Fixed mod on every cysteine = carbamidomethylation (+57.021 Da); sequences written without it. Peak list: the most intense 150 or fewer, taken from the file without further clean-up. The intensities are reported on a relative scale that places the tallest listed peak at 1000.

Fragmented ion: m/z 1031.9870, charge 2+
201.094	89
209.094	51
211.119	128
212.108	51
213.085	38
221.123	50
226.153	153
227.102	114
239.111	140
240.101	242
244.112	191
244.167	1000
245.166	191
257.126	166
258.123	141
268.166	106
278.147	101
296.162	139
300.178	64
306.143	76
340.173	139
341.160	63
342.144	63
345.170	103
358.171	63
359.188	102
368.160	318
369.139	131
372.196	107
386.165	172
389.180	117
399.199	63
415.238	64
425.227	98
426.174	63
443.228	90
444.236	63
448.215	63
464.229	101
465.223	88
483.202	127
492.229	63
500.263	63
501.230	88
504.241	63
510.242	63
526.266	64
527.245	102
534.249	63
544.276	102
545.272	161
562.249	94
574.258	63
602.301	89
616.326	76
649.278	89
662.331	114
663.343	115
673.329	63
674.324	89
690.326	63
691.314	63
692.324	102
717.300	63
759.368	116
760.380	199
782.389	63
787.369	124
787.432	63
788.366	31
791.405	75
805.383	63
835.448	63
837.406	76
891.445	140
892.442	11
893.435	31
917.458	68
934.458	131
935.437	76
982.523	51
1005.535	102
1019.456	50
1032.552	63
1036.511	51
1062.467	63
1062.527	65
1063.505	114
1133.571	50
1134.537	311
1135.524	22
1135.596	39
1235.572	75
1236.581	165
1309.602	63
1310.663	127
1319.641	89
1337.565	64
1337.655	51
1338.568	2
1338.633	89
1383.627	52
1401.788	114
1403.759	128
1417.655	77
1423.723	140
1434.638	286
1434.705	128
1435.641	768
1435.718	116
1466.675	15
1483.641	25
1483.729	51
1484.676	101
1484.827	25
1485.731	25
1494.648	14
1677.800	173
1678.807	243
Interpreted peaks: 244.17: y2 +PK, 359.19: y3 +D, 545.27: y4 +W, 891.45: y7 +FQA, 1134.54: y9 +GW, 1235.57: y10 +T, 1483.73: y12 +TF, 1677.80: y14 +PP, 257.13: b3 +QGA, 386.17: b4 +E, 226.15: y2-H2O, 1466.68: y12-NH3, 239.11: b3-H2O, 240.10: b3-NH3, 368.16: b4-H2O, 369.14: b4-NH3, 358.17: a4, 296.16: internal PPT, 306.14: internal FTG, 443.23: internal PPTF, 544.28: internal PPTFT, 690.33: internal PTFTGW, 892.44: y7 13C, 1678.81: y14 13C
Sequence: QGAEPPTFTGWFQAWDPK [very likely]
Modifications: none
Formula: C98H131N23O27
Calculated monoisotopic mass: 2061.9585 Da
Explained intensity: 32%
Bonds covered: 9 of 17
Residues whose order the peaks leave open: Q1-A3, T7-F8, G10-W11, F12-A14, P17-K18

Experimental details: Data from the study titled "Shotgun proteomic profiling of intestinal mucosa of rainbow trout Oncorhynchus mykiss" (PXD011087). Species of origin: Oncorhynchus mykiss. Experimental condition: material: posterior intestinal mucosa; treatment: Yersinia ruckeri biotype 2 (A7959-11) bath exposure; time: 3 days post exposure; extract: FASP tryptic digest. Digestion was done with trypsin. Measured on TripleTOF 5600.